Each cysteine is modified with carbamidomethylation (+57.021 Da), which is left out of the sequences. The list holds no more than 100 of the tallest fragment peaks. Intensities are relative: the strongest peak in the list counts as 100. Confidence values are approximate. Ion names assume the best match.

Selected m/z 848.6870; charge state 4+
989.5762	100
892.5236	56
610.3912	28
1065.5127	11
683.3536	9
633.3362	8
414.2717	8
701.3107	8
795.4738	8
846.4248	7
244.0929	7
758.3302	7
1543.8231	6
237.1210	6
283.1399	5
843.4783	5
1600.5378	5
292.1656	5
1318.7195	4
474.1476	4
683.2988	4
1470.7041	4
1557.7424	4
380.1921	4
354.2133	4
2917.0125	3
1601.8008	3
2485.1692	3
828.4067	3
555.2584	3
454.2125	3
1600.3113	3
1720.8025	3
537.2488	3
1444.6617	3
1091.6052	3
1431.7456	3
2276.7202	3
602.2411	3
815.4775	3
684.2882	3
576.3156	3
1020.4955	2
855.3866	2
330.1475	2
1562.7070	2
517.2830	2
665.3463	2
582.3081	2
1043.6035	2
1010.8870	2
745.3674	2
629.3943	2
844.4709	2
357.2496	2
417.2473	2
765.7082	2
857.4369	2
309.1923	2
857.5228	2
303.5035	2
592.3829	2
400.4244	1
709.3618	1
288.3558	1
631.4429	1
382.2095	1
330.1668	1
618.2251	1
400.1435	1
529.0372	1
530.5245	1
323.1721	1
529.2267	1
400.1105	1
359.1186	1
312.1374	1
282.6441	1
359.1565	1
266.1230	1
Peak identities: 357.2496 = y3 +PIK, 414.2717 = y4 +G, 610.3912 = y6 +PV, 795.4738 = y8 +GQ, 892.5236 = y9 +P, 989.5762 = y10 +P, 1318.7195 = y13 +PMT, 1543.8231 = y16 +PGA, 244.0929 = b2 +NE, 359.1186 = b3 +D, 474.1476 = b4 +D, 602.2411 = b5 +K, 701.3107 = b6 +V, 758.3302 = b7 +G, 855.3866 = b8 +P, 1065.5127 = b10 +PL, 1444.6617 = b13 +YSE, 1557.7424 = b14 +I, 1720.8025 = b15 +Y, 683.2988 = b6-H2O, 684.2882 = b6-NH3, 283.1399 = int. PGQ, 292.1656 = int. YK, 312.1374 = int. PMT-H2O, 323.1721 = int. PGAP, 330.1475 = int. PMT, 330.1668 = int. SEI, 354.2133 = int. KPGA, 359.1565 = int. DDK, 380.1921 = int. PPGQ, 382.2095 = int. GQPV, 454.2125 = int. PGAPM, 555.2584 = int. PGAPMT, 576.3156 = int. PPGQPV
Putative peptide: NEDDKVGPPLYSEIYKPGAPMTPPGQPVGPIK, 99%
Mods: none | Molecular formula: C154H239N37O47S | Matched intensity: 72% | Backbone bonds with an ion: 19 of 31 | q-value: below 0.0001 | Protein match: Titin (A0A5K4F423) | Location: 3961-3992

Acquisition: Derived from Schistosoma mansoni. Recorded for this sample: material: esophageal fragment; time: adult, 45 days after mouse infection. The protein sample was treated with trypsin for digestion.